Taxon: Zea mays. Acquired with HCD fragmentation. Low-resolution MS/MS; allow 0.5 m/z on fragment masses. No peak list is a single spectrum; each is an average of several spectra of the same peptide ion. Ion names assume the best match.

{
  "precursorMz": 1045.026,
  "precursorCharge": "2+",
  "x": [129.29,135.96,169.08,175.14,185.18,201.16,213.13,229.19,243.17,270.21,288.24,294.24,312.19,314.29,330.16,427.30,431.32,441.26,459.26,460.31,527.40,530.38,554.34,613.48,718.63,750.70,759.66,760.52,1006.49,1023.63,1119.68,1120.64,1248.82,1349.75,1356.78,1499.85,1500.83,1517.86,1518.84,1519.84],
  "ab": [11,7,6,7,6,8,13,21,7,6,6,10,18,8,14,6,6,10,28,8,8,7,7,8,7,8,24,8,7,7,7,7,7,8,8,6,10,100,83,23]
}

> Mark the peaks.
175.14 y1 | 213.13 b2-H2O | 270.21 y2-H2O | 288.24 y2 | 312.19 b3-H2O | 330.16 b3 | 431.32 a4 | 441.26 b4-H2O | 459.26 b4 | 460.31 b4 M+1 | 554.34 b5-H2O | 718.63 y5 | 750.70 y13-H2O 2+ | 759.66 y13 2+ | 1119.68 y9 | 1248.82 y10 | 1349.75 y11 | 1499.85 y13-H2O | 1500.83 y13-NH3 | 1517.86 y13 | 1518.84 y13 M+1

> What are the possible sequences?
ETVEIPATENSTVVW(+15.99)ELR, confident, 99%

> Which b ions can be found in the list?
b3 and b4.

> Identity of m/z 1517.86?
At m/z 1517.86 the ion is y13, which denotes the last 13 residues (PATENSTVVWELR), charge 1+.

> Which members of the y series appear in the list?
y1, y2, y5, y9, y10, y11 and y13.

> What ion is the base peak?
The peak at m/z 1517.86 is the ion y13, which here means the last 13 residues (PATENSTVVWELR), charge 1+.